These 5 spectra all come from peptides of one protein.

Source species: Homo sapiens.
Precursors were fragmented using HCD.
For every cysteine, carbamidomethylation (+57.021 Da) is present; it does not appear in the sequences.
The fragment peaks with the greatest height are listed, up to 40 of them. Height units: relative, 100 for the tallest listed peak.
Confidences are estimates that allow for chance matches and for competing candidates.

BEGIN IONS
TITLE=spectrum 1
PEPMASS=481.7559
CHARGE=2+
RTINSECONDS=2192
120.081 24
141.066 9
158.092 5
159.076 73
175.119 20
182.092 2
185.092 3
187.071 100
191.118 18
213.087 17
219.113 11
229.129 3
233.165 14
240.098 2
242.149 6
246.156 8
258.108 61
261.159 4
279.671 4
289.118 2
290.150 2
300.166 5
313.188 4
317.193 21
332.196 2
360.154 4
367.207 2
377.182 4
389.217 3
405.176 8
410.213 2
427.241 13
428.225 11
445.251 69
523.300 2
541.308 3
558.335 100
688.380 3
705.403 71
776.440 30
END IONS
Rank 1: DAAFIQAAR
Estimated confidence: very high
Could also be: -
Identified fragments:
- 558.335: y5
- 187.071: b2
- 159.076: a2
- 705.403: y6
- 445.251: y4
- 258.108: b3
- 776.440: y7
- 120.081: imm(F)
- 317.193: y3
- 175.119: y1
- 191.118: int AF-CO
- 233.165: int FI-CO
- 427.241: y4-H2O
- 219.113: int AF
- 428.225: y4-NH3
- 405.176: b4
- 246.156: y2
- 242.149: int IQ
- 300.166: y3-NH3
- 158.092: y1-NH3
- 261.159: int FI
- 377.182: a4
- 279.671: y5²⁺
- 313.188: int IQA
- 389.217: int FIQ
- 229.129: y2-NH3
- 688.380: y6-NH3
- 541.308: y5-NH3
- 240.098: b3-H2O
- 332.196: int AFI
- 290.150: int AAF

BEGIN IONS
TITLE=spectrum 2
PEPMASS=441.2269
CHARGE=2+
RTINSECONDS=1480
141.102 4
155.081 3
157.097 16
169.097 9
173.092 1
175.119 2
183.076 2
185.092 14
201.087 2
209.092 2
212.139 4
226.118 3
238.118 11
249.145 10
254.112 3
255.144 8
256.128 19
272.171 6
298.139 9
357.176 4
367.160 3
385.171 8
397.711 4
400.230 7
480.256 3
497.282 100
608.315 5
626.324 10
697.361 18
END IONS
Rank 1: SPAEPGAPR
Estimated confidence: very high
Could also be: -
Identified fragments:
- 497.282: y5
- 256.128: b3
- 697.361: y7
- 157.097: a2
- 185.092: b2
- 238.118: b3-H2O
- 249.145: y5²⁺
- 626.324: y6
- 298.139: int PAE
- 169.097: int PA
- 385.171: b4
- 255.144: y2-NH3
- 400.230: y4
- 272.171: y2
- 608.315: y6-H2O
- 357.176: a4
- 141.102: int PA-CO
- 397.711: y8²⁺
- 155.081: int PG
- 480.256: y5-NH3
- 226.118: int PGA
- 367.160: b4-H2O
- 201.087: int AE
- 175.119: y1
- 183.076: int AE-H2O
- 173.092: int AE-CO

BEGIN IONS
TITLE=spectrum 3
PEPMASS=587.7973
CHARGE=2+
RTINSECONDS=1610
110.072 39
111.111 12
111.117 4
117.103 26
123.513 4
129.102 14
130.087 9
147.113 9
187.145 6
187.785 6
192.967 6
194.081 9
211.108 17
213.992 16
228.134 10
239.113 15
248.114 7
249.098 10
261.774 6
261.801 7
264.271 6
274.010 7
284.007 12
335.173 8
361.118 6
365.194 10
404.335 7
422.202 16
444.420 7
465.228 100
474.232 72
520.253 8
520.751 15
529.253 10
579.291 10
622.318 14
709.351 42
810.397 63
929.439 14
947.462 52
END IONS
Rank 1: VQHTSSISGMK
Estimated confidence: very high
Could also be: -
Identified fragments:
- 465.228: y9-H2O²⁺
- 474.232: y9²⁺
- 810.397: y8
- 947.462: y9
- 709.351: y7
- 110.072: imm(H)
- 211.108: b2-NH3
- 422.202: y4
- 239.113: int HT
- 929.439: y9-H2O
- 129.102: y1-H2O
- 622.318: y6
- 579.291: precursor-NH3²⁺
- 228.134: b2
- 365.194: b3
- 529.253: y10-H2O²⁺
- 147.113: y1
- 130.087: y1-NH3
- 335.173: y3

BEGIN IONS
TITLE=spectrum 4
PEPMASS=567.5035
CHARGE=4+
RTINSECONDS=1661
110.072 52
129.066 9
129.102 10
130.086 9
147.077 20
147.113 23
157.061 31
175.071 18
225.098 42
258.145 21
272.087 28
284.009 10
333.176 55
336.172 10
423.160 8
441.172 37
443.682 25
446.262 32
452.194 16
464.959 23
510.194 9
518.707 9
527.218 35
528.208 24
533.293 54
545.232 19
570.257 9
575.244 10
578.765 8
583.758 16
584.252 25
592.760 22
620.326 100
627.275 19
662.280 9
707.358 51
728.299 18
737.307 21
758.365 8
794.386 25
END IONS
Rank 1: HSSESKDDQGLSSDSSSSLGEK
Estimated confidence: very high
Could also be: -
Identified fragments:
- 620.326: y6
- 333.176: y3
- 533.293: y5
- 110.072: imm(H)
- 707.358: y7
- 225.098: b2
- 441.172: b4
- 527.218: b10-H2O²⁺
- 446.262: y4
- 157.061: int SS-H2O
- 794.386: y8
- 584.252: b11-NH3²⁺
- 443.682: b8²⁺
- 528.208: b5
- 147.113: y1
- 592.760: b11²⁺
- 737.307: b14²⁺
- 258.145: y2-H2O
- 147.077: int SS-CO
- 627.275: b12-H2O²⁺
- 175.071: int SS
- 728.299: b14-H2O²⁺
- 583.758: b11-H2O²⁺
- 129.102: y1-H2O
- 130.086: y1-NH3
- 510.194: b5-H2O
- 423.160: b4-H2O

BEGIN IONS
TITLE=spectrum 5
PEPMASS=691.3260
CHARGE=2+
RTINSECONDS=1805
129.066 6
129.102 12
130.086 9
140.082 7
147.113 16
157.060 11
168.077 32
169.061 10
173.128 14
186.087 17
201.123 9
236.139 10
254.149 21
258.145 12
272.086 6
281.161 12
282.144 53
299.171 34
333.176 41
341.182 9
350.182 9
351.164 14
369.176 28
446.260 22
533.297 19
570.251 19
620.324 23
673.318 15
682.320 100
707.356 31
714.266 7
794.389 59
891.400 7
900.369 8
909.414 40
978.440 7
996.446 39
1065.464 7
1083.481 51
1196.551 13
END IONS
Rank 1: QGLSSDSSSSLGEK
Estimated confidence: very high
Could also be: -
Identified fragments:
- 682.320: precursor-H2O²⁺
- 794.389: y8
- 282.144: b3-NH3
- 1083.481: y11
- 333.176: y3
- 909.414: y9
- 996.446: y10
- 299.171: b3
- 168.077: b2-H2O
- 707.356: y7
- 369.176: b4-NH3
- 620.324: y6
- 446.260: y4
- 570.251: b6-H2O
- 533.297: y5
- 186.087: b2
- 147.113: y1
- 173.128: int LS-CO
- 281.161: b3-H2O
- 129.102: y1-H2O
- 258.145: y2-H2O
- 169.061: b2-NH3
- 201.123: int LS
- 130.086: y1-NH3
- 1065.464: y11-H2O
- 978.440: y10-H2O
- 891.400: y9-H2O

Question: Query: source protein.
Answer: Intron Large complex component GCFC2 (GCFC2, P16383).

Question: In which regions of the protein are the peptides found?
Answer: SPAEPGAPR (25-33), HSSESKDDQGLSSDSSSSLGEK (105-126), QGLSSDSSSSLGEK (113-126), DAAFIQAAR (136-144), VQHTSSISGMK (161-171).

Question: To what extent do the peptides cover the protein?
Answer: Coverage by residue: 51 of 781 (7%).